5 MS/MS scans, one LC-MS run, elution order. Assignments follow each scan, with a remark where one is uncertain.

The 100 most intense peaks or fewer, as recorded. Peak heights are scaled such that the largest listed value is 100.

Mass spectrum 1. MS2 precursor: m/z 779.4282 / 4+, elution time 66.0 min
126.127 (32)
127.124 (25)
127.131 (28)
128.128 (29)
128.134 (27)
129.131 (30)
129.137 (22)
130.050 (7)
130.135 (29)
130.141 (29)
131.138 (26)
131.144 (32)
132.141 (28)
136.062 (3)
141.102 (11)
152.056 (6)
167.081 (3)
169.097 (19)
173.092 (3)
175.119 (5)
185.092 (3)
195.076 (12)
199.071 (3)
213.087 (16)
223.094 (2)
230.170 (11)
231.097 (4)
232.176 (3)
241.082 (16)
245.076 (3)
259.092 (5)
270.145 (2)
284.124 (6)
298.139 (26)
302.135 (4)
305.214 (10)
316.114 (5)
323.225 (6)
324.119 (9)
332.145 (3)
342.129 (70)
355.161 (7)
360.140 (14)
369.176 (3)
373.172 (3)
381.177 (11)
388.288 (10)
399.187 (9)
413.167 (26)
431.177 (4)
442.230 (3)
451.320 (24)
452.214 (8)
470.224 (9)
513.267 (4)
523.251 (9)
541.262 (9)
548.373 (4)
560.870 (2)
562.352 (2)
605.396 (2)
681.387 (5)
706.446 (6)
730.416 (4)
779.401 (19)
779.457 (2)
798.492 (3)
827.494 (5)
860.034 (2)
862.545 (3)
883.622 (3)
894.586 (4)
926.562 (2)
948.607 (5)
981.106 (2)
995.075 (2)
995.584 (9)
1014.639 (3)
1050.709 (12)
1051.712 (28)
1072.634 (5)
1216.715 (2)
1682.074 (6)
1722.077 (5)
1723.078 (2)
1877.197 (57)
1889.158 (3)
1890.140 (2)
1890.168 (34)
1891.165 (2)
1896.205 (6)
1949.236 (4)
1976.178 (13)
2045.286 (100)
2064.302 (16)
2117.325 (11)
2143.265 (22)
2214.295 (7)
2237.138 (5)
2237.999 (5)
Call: [+42.0106]-SETAPAETAAPAPVEK[+304.2071]S[+79.9663]PAK[+304.2071]K[+304.2071]
Match probability: 75%
Alternative assignments: [+42.0106]-SETAPAET[+79.9663]AAPAPVEK[+304.2071]SPAK[+304.2071]K[+304.2071] (prob. 25%)
Fragment annotation (best match): 126.127 reporter ion; 127.124 reporter ion; 127.131 reporter ion; 128.128 reporter ion; 128.134 reporter ion; 129.131 reporter ion; 129.137 reporter ion; 130.135 reporter ion; 130.141 reporter ion; 131.138 reporter ion; 131.144 reporter ion; 132.141 reporter ion; 231.097 a2; 241.082 b2-18; 259.092 b2; 270.145 int TAP; 284.124 int ETA-18; 298.139 int PAE; 302.135 int ETA; 305.214 cleaved tag; 332.145 a3; 342.129 b3-18; 360.140 b3; 369.176 int APAE; 373.172 int AETA; 399.187 int ETAP; 413.167 b4-18; 431.177 b4; 451.320 y1; 470.224 int PAETA; 541.262 int PAETAA; 560.870 y5-98^2; 883.622 y2; 926.562 int PAPVEK[+304.2071]; 1051.712 y4; 1072.634 y11^2; 1682.074 y7-98; 1949.236 y10-98; 1976.178 y9; 2117.325 y12-98

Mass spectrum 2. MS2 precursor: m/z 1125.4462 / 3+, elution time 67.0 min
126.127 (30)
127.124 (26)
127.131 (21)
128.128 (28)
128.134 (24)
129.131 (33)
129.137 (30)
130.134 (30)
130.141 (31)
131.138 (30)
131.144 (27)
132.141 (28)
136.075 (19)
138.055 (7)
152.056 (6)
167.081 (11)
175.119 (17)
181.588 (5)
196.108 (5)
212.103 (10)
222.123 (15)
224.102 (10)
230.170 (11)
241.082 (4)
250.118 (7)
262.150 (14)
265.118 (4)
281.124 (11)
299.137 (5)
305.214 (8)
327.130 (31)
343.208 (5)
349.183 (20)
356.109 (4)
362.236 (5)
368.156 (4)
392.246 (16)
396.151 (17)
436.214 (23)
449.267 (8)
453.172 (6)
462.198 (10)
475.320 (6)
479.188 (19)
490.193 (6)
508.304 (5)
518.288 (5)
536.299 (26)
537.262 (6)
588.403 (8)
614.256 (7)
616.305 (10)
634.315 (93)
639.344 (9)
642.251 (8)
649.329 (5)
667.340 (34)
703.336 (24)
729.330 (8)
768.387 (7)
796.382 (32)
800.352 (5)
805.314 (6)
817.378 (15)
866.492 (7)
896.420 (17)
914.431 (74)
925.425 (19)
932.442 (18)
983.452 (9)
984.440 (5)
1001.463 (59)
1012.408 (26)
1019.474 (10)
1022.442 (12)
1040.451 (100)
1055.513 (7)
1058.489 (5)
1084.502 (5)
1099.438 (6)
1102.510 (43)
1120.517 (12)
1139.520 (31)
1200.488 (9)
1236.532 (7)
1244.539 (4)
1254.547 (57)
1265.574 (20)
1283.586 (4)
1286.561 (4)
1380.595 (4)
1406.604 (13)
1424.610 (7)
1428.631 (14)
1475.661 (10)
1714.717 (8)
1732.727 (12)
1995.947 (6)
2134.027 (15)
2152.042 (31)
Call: [+304.2071]-SGSMEEDVDTS[+79.9663]PGGDYYTSPNS[+79.9663]PTSSSR
Match probability: 90%
Alternative assignments: [+304.2071]-SGSMEEDVDT[+79.9663]SPGGDYYTSPNS[+79.9663]PTSSSR (prob. 5%)
Source protein: Nuclear factor 1 C-type (Nfic, P70255)
Fragment annotation (best match): 126.127 reporter ion; 127.124 reporter ion; 127.131 reporter ion; 128.128 reporter ion; 128.134 reporter ion; 129.131 reporter ion; 129.137 reporter ion; 130.134 reporter ion; 130.141 reporter ion; 131.138 reporter ion; 131.144 reporter ion; 132.141 reporter ion; 136.075 immonium Y; 175.119 y1; 212.103 int PN; 262.150 y2; 265.118 int YT; 281.124 int SPN-18; 299.137 int SPN; 305.214 cleaved tag; 327.130 int PGGD; 349.183 y3; 392.246 b1; 436.214 y4; 449.267 b2; 490.193 int PGGDY; 508.304 a3; 518.288 b3-18; 536.299 b3; 537.262 y5; 616.305 y6-18; 634.315 y6; 639.344 a4; 649.329 b4-18; 667.340 b4; 703.336 y7-98; 768.387 a5; 796.382 b5; 817.378 y8-98; 914.431 y9-98; 925.425 b6; 1001.463 y10-98; 1012.408 y9; 1022.442 b7-18; 1040.451 b7; 1099.438 y10; 1102.510 y11-98; 1139.520 b8; 1200.488 y11; 1236.532 b9-18; 1254.547 b9; 1265.574 y12-98; 1424.610 b11-98; 1428.631 y13-98

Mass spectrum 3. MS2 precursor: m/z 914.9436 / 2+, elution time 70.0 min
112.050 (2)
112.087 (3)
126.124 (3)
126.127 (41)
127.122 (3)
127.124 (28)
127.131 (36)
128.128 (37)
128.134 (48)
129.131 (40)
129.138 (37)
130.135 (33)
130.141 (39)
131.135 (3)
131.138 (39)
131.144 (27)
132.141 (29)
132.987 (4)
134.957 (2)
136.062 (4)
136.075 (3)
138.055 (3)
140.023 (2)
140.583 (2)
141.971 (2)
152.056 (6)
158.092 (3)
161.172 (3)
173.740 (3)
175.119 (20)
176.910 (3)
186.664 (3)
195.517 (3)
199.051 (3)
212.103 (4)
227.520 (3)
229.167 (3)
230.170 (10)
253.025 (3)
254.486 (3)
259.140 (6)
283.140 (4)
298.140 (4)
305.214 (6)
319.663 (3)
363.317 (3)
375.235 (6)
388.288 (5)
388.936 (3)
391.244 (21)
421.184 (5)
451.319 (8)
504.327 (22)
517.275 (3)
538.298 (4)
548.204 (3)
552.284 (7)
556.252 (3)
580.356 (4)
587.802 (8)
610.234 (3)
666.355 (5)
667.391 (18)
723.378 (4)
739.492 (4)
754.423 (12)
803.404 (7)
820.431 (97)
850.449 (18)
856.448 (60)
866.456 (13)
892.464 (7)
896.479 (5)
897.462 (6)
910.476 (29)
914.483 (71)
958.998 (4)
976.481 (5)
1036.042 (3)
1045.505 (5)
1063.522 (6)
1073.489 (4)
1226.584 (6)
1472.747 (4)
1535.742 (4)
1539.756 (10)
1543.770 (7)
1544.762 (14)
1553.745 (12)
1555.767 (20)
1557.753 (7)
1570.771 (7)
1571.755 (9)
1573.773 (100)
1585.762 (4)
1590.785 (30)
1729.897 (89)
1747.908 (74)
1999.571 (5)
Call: [+304.2071]-SLYSSS[+79.9663]PGGAYVTR
Match probability: 60%
Alternative assignments: [+304.2071]-SLYSS[+79.9663]SPGGAYVTR (prob. 30%); [+304.2071]-SLYS[+79.9663]SSPGGAYVTR (prob. 10%)
Source protein: Vimentin (Vim, P20152)
Fragment annotation (best match): 112.087 immonium R-17; 126.124 reporter ion; 126.127 reporter ion; 127.122 reporter ion; 127.124 reporter ion; 127.131 reporter ion; 128.128 reporter ion; 128.134 reporter ion; 129.131 reporter ion; 129.138 reporter ion; 130.135 reporter ion; 130.141 reporter ion; 131.135 reporter ion; 131.138 reporter ion; 131.144 reporter ion; 132.141 reporter ion; 136.075 immonium Y; 158.092 y1-17; 175.119 y1; 259.140 y2-17; 305.214 cleaved tag; 375.235 y3; 538.298 y4; 666.355 y6; 723.378 y7; 803.404 y8-17; 820.431 y8; 976.481 y10-98; 1063.522 y11-98; 1226.584 y12-98

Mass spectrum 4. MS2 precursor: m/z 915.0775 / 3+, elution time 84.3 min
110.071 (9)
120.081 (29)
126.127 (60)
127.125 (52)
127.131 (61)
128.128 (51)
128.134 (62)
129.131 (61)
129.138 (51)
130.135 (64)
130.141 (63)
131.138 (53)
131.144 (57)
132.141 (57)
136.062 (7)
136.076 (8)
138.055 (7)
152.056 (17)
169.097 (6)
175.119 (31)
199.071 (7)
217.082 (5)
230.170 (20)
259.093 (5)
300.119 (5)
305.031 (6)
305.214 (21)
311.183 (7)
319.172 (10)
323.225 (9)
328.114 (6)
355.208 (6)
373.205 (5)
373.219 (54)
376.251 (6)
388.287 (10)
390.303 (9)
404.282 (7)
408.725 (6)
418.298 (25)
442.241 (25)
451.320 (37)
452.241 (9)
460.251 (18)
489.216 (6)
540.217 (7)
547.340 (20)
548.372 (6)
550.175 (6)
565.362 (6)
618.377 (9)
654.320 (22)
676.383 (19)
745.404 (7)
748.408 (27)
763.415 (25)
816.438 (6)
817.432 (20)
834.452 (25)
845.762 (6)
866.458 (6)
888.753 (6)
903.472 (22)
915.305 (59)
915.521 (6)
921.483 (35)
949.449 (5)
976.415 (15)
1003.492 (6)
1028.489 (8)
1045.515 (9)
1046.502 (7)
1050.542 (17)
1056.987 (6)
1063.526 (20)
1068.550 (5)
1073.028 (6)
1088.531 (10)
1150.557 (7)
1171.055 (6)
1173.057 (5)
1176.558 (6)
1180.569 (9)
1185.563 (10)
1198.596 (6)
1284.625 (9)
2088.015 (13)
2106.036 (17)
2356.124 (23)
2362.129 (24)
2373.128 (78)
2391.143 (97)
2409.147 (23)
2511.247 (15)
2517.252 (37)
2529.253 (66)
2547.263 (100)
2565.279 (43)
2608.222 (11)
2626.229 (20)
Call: [+304.2071]-LEESASFESLSPSS[+79.9663]RPDS[+79.9663]PTR
Match probability: 70%
Alternative assignments: [+304.2071]-LEESASFESLSPS[+79.9663]SRPDS[+79.9663]PTR (prob. 20%); [+304.2071]-LEESASFESLS[+79.9663]PSSRPDS[+79.9663]PTR (prob. 5%)
Source protein: Adenomatous polyposis coli protein (Apc, Q61315)
Fragment annotation (best match): 120.081 immonium F; 126.127 reporter ion; 127.125 reporter ion; 127.131 reporter ion; 128.128 reporter ion; 128.134 reporter ion; 129.131 reporter ion; 129.138 reporter ion; 130.135 reporter ion; 130.141 reporter ion; 131.138 reporter ion; 131.144 reporter ion; 132.141 reporter ion; 175.119 y1; 305.214 cleaved tag; 355.208 y3-18; 373.219 y3; 390.303 a1; 418.298 b1; 442.241 y4-98; 489.216 y8-98^2; 540.217 y4; 547.340 b2; 654.320 y6-98; 676.383 b3; 745.404 b4-18; 763.415 b4; 816.438 b5-18; 834.452 b5; 903.472 b6-18; 921.483 b6; 1050.542 b7-18; 1068.550 b7; 1284.625 b9; 2106.036 b17-98

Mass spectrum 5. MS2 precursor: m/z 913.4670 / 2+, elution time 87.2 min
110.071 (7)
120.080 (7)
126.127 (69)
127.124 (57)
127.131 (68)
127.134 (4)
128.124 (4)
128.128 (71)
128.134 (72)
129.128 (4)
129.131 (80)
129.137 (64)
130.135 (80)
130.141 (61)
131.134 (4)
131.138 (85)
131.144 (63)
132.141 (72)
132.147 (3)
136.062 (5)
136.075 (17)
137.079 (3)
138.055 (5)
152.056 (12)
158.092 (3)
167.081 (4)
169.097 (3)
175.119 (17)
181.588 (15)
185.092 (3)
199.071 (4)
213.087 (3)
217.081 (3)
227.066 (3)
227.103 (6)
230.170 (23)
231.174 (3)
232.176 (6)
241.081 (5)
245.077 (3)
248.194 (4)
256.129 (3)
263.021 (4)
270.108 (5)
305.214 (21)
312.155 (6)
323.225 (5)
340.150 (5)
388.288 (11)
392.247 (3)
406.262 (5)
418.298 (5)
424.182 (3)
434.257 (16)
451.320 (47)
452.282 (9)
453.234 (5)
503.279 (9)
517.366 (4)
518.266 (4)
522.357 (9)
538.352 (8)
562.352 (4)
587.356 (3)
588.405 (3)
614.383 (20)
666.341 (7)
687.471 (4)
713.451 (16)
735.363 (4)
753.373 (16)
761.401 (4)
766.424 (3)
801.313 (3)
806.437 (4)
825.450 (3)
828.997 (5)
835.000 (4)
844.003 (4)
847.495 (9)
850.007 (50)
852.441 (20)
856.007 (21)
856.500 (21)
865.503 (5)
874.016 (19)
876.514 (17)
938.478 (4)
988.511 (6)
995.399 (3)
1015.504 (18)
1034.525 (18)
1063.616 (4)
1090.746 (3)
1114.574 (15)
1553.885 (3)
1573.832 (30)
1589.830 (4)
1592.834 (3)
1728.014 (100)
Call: [+304.2071]-ES[+79.9663]YSVYVYK[+304.2071]
Match probability: 50%
Alternative assignments: [+304.2071]-ESYS[+79.9663]VYVYK[+304.2071] (prob. 50%)
Fragment annotation (best match): 126.127 reporter ion; 127.124 reporter ion; 127.131 reporter ion; 127.134 reporter ion; 128.124 reporter ion; 128.128 reporter ion; 128.134 reporter ion; 129.128 reporter ion; 129.131 reporter ion; 129.137 reporter ion; 130.135 reporter ion; 130.141 reporter ion; 131.134 reporter ion; 131.138 reporter ion; 131.144 reporter ion; 132.141 reporter ion; 132.147 reporter ion; 136.075 immonium Y; 137.079 immonium Y+i; 305.214 cleaved tag; 406.262 a1; 434.257 b1; 451.320 y1; 503.279 b2-98; 614.383 y2; 666.341 b3-98; 713.451 y3; 753.373 b4-98; 852.441 b5-98; 876.514 y4; 1015.504 b6-98; 1114.574 b7-98

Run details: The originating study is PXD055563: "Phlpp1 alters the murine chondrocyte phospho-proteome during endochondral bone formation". The biological material was derived from Mus musculus. Experimental condition: material: chondrocytes; extract: phosphopeptide enriched (Fe-NTA); fraction: 10. Digestion protease: trypsin. The instrument in this experiment was Orbitrap Fusion Lumos.